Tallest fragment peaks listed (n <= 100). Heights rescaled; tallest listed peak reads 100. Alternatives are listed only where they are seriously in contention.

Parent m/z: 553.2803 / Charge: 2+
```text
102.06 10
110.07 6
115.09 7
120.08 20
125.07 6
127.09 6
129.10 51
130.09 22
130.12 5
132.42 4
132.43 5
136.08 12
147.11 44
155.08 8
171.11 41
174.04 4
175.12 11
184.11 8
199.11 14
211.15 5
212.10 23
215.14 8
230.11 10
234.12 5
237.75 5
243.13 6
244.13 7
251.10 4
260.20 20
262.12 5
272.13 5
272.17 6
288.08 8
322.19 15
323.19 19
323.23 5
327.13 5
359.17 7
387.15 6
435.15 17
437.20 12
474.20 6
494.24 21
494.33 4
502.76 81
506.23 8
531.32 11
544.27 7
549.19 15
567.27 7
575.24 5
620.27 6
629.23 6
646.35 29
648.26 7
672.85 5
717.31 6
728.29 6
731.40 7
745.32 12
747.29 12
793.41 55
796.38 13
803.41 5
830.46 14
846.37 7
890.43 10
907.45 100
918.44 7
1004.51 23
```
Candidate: TPNFDD(cam)VLK, highly likely
Calculated monoisotopic mass: 1104.5451 Da; Backbone bonds with an ion: 8 of 8; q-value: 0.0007; Protein: Cytochrome b-c1 complex subunit Rieske, mitochondrial (RIP1, P08067); Protein's organism: Saccharomyces cerevisiae; Residues whose order the peaks leave open: none
Identified fragments:
* 147.11 = y1
* 260.20 = y2
* 531.32 = y4
* 646.35 = y5
* 793.41 = y6
* 907.45 = y7
* 1004.51 = y8
* 502.76 = y8++
* 199.11 = b2
* 575.24 = b5
* 747.29 = b6
* 846.37 = b7
* 129.10 = y1-H2O
* 130.09 = y1-NH3
* 890.43 = y7-NH3
* 494.24 = y8-NH3++
* 171.11 = a2
* 544.27 = prec-H2O++
* 184.11 = internal PN-CO
* 212.10 = internal PN
* 234.12 = internal NF-CO
* 244.13 = internal D(cam)V-CO
* 262.12 = internal NF
* 272.13 = internal D(cam)V
* 288.08 = internal DD(cam)
* 359.17 = internal PNF
* 387.15 = internal DD(cam)V
* 435.15 = internal FDD(cam)
* 474.20 = internal PNFD
* 549.19 = internal NFDD(cam)
* 745.32 = internal PNFDD(cam)V
* 120.08 = Imm-F

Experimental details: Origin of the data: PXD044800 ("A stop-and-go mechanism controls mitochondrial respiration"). The biological material was derived from Saccharomyces cerevisiae. Mitochondria solubilised in digitonin for blue-native PAGE slices, or in Laemmli buffer for SDS-PAGE sections; in-gel tryptic digestion; nano-LC C18 reversed phase; Orbitrap Exploris 480, positive mode, data-dependent HCD MS/MS, label-free. Recorded for this sample: material: mitochondria. Proteins were digested with trypsin. Mass spectrometer used: Orbitrap Exploris 480.